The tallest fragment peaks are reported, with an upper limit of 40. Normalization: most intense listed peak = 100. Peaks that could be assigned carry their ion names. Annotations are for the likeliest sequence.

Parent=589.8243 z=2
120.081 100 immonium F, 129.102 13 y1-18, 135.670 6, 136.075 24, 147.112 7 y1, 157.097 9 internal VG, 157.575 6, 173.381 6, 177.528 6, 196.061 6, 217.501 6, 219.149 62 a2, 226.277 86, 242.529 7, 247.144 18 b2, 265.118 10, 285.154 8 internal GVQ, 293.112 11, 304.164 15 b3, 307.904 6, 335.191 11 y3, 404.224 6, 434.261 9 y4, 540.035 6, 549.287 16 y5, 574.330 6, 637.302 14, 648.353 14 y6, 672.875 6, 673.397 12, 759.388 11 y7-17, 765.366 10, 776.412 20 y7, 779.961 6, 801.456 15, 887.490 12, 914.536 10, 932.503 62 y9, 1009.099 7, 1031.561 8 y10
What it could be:
* FVGVQVDVTSK, 0.99
Mods: none; Calculated monoisotopic mass: 1177.6343 Da; Error: -0.2 ppm; Explained intensity: 57%; Bonds covered: 9 of 10; Protein: Phototropin (PHOT, Q8LPD9); Location: 116-126; Protein's organism: Chlamydomonas reinhardtii; Observed mass: 1177.634 Da

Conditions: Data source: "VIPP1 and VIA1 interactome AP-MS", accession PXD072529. The study covers Synechocystis sp. PCC 6803 and Chlamydomonas reinhardtii. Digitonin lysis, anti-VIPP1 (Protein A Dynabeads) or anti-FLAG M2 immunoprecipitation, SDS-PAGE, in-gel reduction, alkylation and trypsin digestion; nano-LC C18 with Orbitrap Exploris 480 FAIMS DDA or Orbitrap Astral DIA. Digestion of the proteins employed trypsin. Fragmentation was done with HCD.